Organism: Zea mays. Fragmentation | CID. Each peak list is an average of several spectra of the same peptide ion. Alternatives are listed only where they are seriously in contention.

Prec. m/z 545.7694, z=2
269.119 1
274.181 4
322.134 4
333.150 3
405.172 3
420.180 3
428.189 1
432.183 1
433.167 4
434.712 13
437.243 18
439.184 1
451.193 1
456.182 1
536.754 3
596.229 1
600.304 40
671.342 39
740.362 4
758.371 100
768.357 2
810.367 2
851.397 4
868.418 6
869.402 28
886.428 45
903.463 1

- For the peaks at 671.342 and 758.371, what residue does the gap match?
  Observed difference: 87.029. Matching residue: serine (S). Residue mass: 87.032.

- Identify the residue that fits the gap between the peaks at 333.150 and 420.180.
  Delta = 87.030; match: serine (S) (residue mass 87.032).

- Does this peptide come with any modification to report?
  Modifications to report: none.

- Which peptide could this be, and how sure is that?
  1) GFQSAYYVR (very strong, 99%)

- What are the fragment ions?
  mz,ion
274.181,y2
322.134,int SAY
333.150,b3
420.180,b4
434.712,y7-H2O++
437.243,y3
536.754,prec-H2O++
600.304,y4
671.342,y5
740.362,y6-H2O
758.371,y6
868.418,y7-H2O
869.402,y7-NH3
886.428,y7

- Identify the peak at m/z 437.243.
  The peak at m/z 437.243 is the ion y3, which here means the last 3 residues (YVR), charge 1+.

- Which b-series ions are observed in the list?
  b3 and b4.

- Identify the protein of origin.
  Aquaporin PIP2-3 (PIP2-3, Q9ATM7), residues 150 to 158 (shared; other genes: 1).

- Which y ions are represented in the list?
  y2, y3, y4, y5, y6 and y7.